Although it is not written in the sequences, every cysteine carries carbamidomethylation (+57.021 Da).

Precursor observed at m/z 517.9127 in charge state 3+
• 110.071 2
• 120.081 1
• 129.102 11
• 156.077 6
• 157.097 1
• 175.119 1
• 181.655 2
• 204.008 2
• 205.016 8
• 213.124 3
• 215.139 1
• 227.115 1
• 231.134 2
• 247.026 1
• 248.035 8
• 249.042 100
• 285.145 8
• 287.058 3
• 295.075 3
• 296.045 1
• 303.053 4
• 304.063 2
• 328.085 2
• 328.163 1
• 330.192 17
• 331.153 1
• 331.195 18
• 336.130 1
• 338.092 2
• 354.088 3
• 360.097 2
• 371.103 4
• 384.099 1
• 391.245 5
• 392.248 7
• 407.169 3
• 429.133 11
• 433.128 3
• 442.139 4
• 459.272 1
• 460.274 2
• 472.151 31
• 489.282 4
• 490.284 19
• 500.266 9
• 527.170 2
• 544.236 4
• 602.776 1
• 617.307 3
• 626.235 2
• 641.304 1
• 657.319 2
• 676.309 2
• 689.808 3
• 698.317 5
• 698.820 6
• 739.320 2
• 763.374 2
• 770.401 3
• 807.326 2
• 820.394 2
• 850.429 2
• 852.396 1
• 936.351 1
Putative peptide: GVNCDHVLISETAH
Assignment confidence: 0.90
Lower-ranked matches: -
Share of listed intensity explained: 13% | Bonds covered: 8 of 13 | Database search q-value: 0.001 | Protein's organism: Mycobacterium tuberculosis | Precursor neutral mass: 1550.716 Da | Peptide ends: one end was not made by the enzyme
Assignments: 129.102 (a2) | 698.820 (b13 2+) | 156.077 (y1) | 698.317 (y12 2+) | 544.236 (y5) | 689.808 (y12-NH3 2+) | 770.401 (y7) | 110.071 (imm. H) | 657.319 (y6) | 227.115 (y2) | 157.097 (b2) | 328.163 (y3) | 641.304 (y11 2+)

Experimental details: The biological material was derived from Mycobacterium tuberculosis H37Rv. Proteins were cut into peptides with trypsin. Which instrument? Orbitrap Eclipse.